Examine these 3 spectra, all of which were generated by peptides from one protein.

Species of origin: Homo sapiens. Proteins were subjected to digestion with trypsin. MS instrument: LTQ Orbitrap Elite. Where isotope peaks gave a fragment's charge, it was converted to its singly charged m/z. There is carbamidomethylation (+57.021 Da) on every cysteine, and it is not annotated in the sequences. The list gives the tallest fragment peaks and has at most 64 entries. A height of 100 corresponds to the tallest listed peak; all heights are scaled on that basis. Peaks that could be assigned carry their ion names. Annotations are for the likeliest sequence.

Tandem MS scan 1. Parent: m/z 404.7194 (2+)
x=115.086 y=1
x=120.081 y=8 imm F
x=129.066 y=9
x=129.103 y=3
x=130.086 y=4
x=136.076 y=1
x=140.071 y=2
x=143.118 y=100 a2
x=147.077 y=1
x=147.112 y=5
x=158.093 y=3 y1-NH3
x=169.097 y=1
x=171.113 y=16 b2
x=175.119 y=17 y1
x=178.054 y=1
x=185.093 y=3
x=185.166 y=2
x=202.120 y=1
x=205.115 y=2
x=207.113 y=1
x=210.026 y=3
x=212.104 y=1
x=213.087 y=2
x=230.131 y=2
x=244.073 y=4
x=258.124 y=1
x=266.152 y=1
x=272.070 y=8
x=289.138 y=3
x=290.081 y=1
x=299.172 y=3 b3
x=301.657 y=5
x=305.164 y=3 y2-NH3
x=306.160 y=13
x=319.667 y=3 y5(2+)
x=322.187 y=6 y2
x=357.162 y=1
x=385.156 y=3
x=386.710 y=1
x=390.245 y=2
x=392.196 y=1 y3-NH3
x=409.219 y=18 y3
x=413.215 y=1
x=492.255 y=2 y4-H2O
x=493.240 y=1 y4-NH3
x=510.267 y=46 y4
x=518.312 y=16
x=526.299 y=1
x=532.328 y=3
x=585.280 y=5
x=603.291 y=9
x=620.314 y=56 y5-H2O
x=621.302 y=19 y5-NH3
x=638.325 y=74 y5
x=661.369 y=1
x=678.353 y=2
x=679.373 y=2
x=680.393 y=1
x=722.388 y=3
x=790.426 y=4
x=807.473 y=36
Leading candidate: GIQTSFR (almost certain)

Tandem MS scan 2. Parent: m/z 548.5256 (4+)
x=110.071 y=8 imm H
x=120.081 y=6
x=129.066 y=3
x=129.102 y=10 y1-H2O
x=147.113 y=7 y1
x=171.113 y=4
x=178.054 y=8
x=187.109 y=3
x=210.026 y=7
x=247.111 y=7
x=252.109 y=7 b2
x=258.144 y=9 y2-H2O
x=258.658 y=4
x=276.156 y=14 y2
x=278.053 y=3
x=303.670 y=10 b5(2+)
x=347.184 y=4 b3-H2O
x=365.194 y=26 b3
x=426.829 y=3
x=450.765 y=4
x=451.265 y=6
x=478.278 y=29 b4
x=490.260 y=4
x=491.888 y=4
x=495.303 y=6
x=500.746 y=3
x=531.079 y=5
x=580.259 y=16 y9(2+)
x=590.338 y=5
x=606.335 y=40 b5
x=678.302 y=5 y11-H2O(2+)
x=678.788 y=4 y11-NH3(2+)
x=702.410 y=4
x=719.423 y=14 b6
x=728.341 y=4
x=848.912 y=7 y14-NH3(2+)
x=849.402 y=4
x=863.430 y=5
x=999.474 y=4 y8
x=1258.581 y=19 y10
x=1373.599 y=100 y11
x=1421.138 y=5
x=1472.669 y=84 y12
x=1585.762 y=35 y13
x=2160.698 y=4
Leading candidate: HNILQIVDVCHDVEKDEK (almost certain)

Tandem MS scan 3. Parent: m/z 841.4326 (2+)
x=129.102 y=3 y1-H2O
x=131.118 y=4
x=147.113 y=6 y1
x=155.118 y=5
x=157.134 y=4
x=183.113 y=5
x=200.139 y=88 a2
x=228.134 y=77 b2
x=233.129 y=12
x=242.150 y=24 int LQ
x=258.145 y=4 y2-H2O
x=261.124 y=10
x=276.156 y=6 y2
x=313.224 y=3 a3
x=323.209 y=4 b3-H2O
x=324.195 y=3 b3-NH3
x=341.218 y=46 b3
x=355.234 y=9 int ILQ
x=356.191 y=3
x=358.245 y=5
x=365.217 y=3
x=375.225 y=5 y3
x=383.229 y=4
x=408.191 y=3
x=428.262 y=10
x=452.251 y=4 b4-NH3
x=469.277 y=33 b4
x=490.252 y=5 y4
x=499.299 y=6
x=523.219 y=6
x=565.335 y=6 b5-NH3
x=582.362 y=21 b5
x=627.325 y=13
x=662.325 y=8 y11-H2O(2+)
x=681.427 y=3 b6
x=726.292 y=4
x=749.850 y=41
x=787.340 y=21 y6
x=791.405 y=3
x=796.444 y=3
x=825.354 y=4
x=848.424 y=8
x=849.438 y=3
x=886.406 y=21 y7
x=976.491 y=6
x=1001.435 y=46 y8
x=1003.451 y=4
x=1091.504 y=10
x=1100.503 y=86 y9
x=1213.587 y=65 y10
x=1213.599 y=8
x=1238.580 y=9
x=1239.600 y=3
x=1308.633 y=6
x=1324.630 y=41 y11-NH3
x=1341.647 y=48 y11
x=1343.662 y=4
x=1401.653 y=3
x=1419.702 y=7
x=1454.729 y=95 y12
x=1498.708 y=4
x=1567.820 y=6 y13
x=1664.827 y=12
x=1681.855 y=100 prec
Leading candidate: NILQIVDVCHDVEK (almost certain)

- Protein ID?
  Probable ATP-dependent RNA helicase DDX5 (DDX5, P17844).

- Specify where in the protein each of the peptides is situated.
  HNILQIVDVCHDVEKDEK (311-328), NILQIVDVCHDVEK (312-325), GIQTSFR (553-559).

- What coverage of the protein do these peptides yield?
  Coverage by residue: 25 of 614 (4%).